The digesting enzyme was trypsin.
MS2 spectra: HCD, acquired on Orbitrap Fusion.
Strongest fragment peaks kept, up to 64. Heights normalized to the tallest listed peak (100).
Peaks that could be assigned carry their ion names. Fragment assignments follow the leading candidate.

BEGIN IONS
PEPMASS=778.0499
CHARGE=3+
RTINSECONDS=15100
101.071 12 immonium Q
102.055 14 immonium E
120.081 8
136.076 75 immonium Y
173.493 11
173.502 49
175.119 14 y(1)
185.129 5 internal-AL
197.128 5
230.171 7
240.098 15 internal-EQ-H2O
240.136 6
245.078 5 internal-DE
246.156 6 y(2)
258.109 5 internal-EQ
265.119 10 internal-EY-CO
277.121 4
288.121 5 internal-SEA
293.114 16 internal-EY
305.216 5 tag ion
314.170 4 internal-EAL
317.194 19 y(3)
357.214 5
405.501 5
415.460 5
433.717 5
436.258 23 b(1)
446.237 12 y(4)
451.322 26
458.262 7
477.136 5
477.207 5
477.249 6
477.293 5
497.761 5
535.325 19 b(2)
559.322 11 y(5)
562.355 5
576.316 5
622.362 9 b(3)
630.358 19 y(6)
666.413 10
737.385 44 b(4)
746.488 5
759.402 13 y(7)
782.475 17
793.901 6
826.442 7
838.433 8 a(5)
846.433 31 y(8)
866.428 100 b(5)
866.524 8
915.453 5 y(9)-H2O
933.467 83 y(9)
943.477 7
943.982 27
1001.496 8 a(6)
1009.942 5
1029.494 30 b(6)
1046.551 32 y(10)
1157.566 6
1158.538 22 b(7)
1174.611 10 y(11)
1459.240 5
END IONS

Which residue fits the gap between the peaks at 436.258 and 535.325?
The observed gap, 99.067, agrees with the residue mass of valine (V), 99.068.

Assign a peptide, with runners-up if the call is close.
(+304.21)-MVSDEYEQLSSEALEAAR
How sure: 99%

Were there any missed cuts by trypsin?
Missed cleavages: none.

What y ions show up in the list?
y1, y2, y3, y4, y5, y6, y7, y8, y9, y10 and y11.